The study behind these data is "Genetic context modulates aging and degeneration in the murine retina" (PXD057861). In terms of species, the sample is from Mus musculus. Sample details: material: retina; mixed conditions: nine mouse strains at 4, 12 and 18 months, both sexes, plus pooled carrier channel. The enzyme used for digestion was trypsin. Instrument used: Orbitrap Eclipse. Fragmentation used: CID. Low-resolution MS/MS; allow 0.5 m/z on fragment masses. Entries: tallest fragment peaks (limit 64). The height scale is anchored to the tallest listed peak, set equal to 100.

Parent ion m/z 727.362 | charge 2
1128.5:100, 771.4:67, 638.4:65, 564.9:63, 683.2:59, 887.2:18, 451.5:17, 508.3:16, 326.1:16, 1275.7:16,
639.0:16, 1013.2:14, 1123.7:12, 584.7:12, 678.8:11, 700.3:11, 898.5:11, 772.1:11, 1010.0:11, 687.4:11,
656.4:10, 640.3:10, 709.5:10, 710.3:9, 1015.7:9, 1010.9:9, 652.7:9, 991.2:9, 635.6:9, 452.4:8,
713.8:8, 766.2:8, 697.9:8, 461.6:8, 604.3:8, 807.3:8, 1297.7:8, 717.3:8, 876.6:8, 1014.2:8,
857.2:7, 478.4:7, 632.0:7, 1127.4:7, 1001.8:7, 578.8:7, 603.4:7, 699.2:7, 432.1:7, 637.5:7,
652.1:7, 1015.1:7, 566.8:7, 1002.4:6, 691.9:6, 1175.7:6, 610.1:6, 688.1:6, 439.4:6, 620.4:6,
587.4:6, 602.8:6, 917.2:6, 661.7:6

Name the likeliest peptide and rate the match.
(+304.21)-FSTMPFLFC(+57.02)
Posterior probability: 99%

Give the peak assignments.
326.1 -> y2+; 640.3 -> b3+; 683.2 -> y5+; 771.4 -> b4+; 1002.4 -> y8+; 1128.5 -> b7+; 1275.7 -> b8+

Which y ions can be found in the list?
y2, y5 and y8.

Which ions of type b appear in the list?
b3, b4, b7 and b8.

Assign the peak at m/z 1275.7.
m/z 1275.7 is identified as b8+, representing the first 8 residues (FSTMPFLF), charge 1+.

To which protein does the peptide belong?
Collagen alpha-1(IV) chain (Col4a1, P02463), residues 1497 to 1505.